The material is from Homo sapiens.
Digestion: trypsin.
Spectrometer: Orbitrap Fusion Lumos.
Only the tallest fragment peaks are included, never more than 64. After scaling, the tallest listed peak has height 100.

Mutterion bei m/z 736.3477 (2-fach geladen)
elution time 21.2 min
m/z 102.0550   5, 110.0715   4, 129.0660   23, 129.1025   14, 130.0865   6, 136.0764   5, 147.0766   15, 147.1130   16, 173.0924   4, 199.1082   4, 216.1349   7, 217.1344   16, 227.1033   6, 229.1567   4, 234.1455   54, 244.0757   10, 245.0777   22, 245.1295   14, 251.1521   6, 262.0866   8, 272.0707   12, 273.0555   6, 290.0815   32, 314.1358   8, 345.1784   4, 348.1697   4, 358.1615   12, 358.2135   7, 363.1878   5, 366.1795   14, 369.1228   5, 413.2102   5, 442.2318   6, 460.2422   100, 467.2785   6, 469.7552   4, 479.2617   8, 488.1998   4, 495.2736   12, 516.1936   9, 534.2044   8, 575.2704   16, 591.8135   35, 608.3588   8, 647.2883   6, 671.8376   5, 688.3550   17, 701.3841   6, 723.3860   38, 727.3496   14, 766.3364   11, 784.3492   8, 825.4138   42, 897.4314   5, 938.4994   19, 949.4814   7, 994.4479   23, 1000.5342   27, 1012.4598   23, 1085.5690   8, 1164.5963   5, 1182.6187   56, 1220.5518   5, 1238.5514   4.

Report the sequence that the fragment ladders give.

Precursor m/z 736.3477, charge 2+, neutral mass 1470.681 Da.

From a start of water plus a proton (19.018), the y ions read from the C-terminal end:
y1 147.1130: +128.0952 = K
y2 234.1455: +87.0325 = S
y3 363.1878: +129.0423 = E
y4 460.2422: +97.0544 = P
y5 575.2704: +115.0282 = D
y6 688.3550: +113.0846 = L/I
y7 825.4138: +137.0588 = H
y8 938.4994: +113.0856 = L/I
y9 1085.5690: +147.0696 = F
y10 1182.6187: +97.0497 = P
From the last y ion to the whole peptide (MH+): 289.07 = possibly C(+57.02) + E

From a start of one proton (1.007), the b ions read from the N-terminal end:
b2 290.0815: +289.0742 = possibly C(+57.02) + E
b4 534.2044: +244.1229 = possibly F + P, or L/I + M
b5 647.2883: +113.0839 = L/I
b6 784.3492: +137.0609 = H
b7 897.4314: +113.0822 = L/I
b8 1012.4598: +115.0284 = D
b10 1238.5514: +226.0916 = possibly E + P
Delta (MH+ - H2O - last b): 215.13 = possibly K + S

Partial sequence: <gap 289.0742>PFLHLDPESK. L stands for leucine or isoleucine, which have the same mass.

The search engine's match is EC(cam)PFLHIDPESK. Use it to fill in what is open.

The gap of 289.0742 is EC(cam), calculated 289.073.
Calculated mass 1470.681 Da; observed 1470.681 Da.

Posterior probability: 99%
Annotation: 102.0550 -> a1, 110.0715 -> imm H, 129.1025 -> y1-H2O, 130.0865 -> y1-NH3, 147.1130 -> y1, 199.1082 -> internal PE-CO, 216.1349 -> y2-H2O, 217.1344 -> internal PF-CO, 227.1033 -> internal PE, 234.1455 -> y2, 245.1295 -> internal PF, 251.1521 -> internal LH, 262.0866 -> a2, 272.0707 -> b2-H2O, 290.0815 -> b2, 314.1358 -> internal PES, 345.1784 -> y3-H2O, 358.2135 -> internal PFL, 363.1878 -> y3, 366.1795 -> internal HID, 369.1228 -> b3-H2O, 413.2102 -> y7++, 442.2318 -> y4-H2O, 460.2422 -> y4, 469.7552 -> y8++, 479.2617 -> internal LHID, 495.2736 -> internal PFLH, 516.1936 -> b4-H2O, 534.2044 -> b4, 575.2704 -> y5, 591.8135 -> y10++, 608.3588 -> internal PFLHI, 647.2883 -> b5, 688.3550 -> y6, 723.3860 -> internal PFLHID, 727.3496 -> precursor-H2O++, 766.3364 -> b6-H2O, 784.3492 -> b6, 825.4138 -> y7, 897.4314 -> b7, 938.4994 -> y8, 994.4479 -> b8-H2O, 1012.4598 -> b8, 1085.5690 -> y9, 1182.6187 -> y10, 1220.5518 -> b10-H2O, 1238.5514 -> b10